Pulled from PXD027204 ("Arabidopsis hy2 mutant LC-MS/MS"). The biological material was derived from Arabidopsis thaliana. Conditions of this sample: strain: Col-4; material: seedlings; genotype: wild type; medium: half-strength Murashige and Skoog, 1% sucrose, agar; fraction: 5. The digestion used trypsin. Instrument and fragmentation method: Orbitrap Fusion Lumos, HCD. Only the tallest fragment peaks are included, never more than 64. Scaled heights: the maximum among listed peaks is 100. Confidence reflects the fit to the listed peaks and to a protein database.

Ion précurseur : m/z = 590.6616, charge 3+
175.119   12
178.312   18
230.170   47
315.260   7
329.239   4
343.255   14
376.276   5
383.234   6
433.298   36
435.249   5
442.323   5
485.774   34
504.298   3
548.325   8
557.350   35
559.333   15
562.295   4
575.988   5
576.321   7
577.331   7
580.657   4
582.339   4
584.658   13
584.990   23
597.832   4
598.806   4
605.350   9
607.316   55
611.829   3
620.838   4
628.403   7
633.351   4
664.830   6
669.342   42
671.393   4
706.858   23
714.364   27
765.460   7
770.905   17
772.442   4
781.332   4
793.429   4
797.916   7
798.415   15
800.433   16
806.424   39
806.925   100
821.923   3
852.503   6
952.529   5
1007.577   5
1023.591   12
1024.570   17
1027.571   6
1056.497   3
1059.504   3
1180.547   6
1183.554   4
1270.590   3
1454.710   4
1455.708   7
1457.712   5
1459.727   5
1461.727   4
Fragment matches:
  376.276 y1 +K[+229.1629]
  433.298 y2 +G
  435.249 y6^2
  485.774 y7^2 +T
  607.316 y9^2 +NE
  664.830 y10^2 +D
  714.364 y11^2 +V
  343.255 b1 +[+229.1629]-I
  442.323 b2 +V
  557.350 b3 +D
  671.393 b4 +N
  800.433 b5 +E
  952.529 y7-H2O
  598.806 y9-NH3^2
  315.260 a1
  772.442 a5
  584.658 prec-H2O^3
  584.990 prec-NH3^3
  230.170 cleaved tag
Matches:
1. [+229.1629]-IVDNETISVDGK[+229.1629] with a sodium ion in place of a proton (+21.982 Da) (unlocalised) | probable
Observed mass: 1768.963 Da